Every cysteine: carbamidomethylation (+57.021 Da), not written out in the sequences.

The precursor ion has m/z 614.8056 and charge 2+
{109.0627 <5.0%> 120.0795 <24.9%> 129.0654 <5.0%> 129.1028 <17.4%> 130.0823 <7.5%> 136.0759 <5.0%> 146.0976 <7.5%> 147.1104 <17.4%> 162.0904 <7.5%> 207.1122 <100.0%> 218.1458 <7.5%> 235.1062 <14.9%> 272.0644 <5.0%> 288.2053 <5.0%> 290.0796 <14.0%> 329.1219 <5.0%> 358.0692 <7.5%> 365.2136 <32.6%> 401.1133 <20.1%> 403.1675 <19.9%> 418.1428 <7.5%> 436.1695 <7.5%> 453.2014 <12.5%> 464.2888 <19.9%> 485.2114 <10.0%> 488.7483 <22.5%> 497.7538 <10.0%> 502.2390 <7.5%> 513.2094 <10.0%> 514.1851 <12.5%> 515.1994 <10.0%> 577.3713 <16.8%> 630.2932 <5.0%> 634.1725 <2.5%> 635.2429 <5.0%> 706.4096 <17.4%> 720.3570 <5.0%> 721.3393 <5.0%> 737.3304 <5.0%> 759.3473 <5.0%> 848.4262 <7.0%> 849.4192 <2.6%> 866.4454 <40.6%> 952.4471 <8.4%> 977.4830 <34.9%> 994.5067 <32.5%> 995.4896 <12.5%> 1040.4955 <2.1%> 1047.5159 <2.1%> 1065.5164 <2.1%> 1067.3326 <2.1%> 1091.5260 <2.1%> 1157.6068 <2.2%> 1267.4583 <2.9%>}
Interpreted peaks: a2 (207.1122) | y7 (866.4454) | y8-NH3 (977.4830) | y3 (365.2136) | y8 (994.5067) | F immonium (120.0795) | y8-H2O(2+) (488.7483) | y4 (464.2888) | y1-H2O (129.1028) | y1 (147.1104) | y6 (706.4096) | y5 (577.3713) | b2 (235.1062) | int CE (290.0796) | y8(2+) (497.7538) | y2 (218.1458) | y7-H2O (848.4262) | y7-NH3 (849.4192)
Top hit: SFQCELVFAK 0.99
Elemental formula: C56H85N13O16S
Theoretical neutral mass: 1227.5958 Da
Mass error: +0.7 ppm
Order not shown by the fragments: S1-F2

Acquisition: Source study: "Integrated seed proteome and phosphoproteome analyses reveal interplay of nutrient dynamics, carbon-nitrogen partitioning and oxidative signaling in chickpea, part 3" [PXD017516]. The sample comes from Cicer arietinum. Phenol extraction with methanolic ammonium acetate precipitation, TFE-based in-solution trypsin digestion, TiO2 phosphopeptide enrichment; LC-MS/MS on TripleTOF 6600. Proteolysis was carried out with trypsin. Recorded on TripleTOF 6600.